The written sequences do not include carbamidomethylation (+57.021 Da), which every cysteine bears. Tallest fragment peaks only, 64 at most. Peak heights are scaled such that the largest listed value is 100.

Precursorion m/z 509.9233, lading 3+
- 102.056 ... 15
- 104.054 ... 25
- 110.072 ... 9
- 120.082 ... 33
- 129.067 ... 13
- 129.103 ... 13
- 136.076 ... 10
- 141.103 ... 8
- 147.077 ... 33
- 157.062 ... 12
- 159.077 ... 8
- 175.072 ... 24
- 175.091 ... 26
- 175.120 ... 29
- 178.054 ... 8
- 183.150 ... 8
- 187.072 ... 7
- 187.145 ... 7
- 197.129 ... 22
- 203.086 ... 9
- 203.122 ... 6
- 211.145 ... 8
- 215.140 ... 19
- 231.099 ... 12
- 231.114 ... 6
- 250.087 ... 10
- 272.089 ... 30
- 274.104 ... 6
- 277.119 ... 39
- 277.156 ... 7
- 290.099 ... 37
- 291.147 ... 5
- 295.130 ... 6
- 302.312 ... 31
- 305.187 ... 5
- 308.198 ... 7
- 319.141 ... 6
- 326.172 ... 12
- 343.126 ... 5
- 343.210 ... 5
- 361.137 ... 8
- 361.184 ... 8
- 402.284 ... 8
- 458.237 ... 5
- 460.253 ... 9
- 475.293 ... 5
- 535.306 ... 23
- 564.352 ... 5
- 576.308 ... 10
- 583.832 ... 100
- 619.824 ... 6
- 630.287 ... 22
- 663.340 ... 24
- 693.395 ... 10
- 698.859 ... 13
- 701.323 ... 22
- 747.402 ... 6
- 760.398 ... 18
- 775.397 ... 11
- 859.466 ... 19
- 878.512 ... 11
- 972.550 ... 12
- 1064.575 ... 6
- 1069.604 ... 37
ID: MASSSGEGKELYLR
Assignment confidence: high
Runners-up: none
Formula: C64H106N18O23S; Calculated mass: 1526.7399 Da; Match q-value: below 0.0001; Neutral mass: 1526.748 Da; Residues the ladder does not order: G6-E7, G8-K9, L11-L13
Labelled peaks: 102.056 [immonium E], 104.054 [immonium M], 136.076 [immonium Y], 175.091 [a2], 175.120 [y1], 203.086 [b2], 564.352 [y4], 576.308 [y10^2], 619.824 [y11^2], 663.340 [y12^2], 693.395 [y5], 698.859 [y13^2], 878.512 [y7], 1064.575 [y9]

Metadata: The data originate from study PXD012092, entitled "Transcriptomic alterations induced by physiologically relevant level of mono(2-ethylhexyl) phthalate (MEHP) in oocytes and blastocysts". The material is from Bos taurus. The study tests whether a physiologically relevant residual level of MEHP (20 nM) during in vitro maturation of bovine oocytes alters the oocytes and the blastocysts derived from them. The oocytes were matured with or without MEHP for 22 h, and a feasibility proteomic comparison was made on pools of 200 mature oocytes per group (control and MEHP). Conditions of this sample: material: in vitro matured oocytes (pool of 200). The protease here was trypsin. For these measurements the instrument was Q Exactive.